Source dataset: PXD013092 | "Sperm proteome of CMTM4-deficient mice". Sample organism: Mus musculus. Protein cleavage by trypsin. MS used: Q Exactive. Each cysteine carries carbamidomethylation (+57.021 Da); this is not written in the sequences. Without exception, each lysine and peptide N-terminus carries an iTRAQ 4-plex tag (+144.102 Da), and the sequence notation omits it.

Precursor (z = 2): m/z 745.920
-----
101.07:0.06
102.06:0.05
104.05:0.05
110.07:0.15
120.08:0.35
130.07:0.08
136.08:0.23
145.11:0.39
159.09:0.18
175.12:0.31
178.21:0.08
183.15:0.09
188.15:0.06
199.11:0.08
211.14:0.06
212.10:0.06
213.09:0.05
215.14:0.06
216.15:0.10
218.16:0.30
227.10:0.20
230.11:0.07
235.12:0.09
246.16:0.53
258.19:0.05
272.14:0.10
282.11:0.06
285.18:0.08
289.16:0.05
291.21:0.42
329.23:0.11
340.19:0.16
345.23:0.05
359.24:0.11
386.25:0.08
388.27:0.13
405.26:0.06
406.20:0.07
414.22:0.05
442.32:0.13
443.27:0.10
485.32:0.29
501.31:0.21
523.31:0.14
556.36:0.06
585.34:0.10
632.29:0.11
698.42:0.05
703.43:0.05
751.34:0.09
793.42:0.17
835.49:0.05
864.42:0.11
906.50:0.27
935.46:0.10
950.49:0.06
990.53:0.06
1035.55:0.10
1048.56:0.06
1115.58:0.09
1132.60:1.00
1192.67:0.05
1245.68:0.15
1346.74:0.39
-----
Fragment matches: E immonium (102.06); Y immonium (136.08); cleaved tag (145.11); y1 (175.12); internal LP-CO (183.15); internal PE-CO (199.11); internal LP (211.14); a1 (218.16); internal PE (227.10); b1 (246.16); y2-NH3 (272.14); y2 (289.16); internal LPE (340.19); b2 (359.24); internal ELY (406.20); y4 (501.31); b4 (585.34); internal PELYE (632.29); b5 (698.42); y6 (793.42); y7 (906.50); b7 (990.53); y8 (1035.55); y9-NH3 (1115.58); y9 (1132.60); y10 (1245.68)
Likeliest peptide: TLPELYELVNR
Estimated confidence: 0.99
Calculated monoisotopic mass: 1489.8262 Da
Share of listed intensity explained: 54%
Bonds covered: 8 of 10
Protein: Plasma alpha-L-fucosidase (Fuca2, Q99KR8)
Residues: 203-213
Species: Mus musculus
Measured neutral mass: 1489.825 Da
Order taken from the database: Y6-E7, L8-V9